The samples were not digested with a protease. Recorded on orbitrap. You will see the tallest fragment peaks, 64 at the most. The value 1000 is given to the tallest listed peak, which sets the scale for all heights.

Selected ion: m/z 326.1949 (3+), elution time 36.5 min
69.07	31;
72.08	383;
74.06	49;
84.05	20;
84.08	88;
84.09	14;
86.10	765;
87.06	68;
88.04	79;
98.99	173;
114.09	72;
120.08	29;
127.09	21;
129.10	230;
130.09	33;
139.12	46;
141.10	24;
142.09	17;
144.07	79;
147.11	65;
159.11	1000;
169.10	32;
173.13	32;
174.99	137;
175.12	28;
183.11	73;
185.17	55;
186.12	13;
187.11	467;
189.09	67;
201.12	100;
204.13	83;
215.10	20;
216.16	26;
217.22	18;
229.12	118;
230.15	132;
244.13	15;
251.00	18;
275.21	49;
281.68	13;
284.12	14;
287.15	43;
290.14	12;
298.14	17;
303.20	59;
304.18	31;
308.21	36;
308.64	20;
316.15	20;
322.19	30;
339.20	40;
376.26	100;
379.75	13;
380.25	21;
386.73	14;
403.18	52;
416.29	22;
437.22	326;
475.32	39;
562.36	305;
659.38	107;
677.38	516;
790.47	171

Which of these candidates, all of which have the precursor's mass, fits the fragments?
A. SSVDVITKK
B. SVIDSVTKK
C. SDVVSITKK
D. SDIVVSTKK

B
Number of matched b and y ions: 4 for A, 11 for B, 4 for C and 7 for D.

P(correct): 0.99
Labelled peaks: 147.11 (y1 +K), 74.06 (y1^2), 275.21 (y2 +K), 376.26 (y3 +T), 475.32 (y4 +V), 562.36 (y5 +S), 281.68 (y5^2), 677.38 (y6 +D), 339.20 (y6^2), 790.47 (y7 +I), 187.11 (b2 +SV), 129.10 (y1-H2O), 130.09 (y1-NH3), 386.73 (y7-H2O^2), 169.10 (b2-H2O), 159.11 (a2), 173.13 (VT-CO internal), 183.11 (VT-H2O internal), 201.12 (VT internal), 229.12 (ID internal), 230.15 (TK internal), 298.14 (IDS-H2O internal), 316.15 (IDS internal), 403.18 (DSVT internal), 72.08 (V immonium), 84.08 (K-NH3 immonium), 86.10 (L/I immonium), 88.04 (D immonium)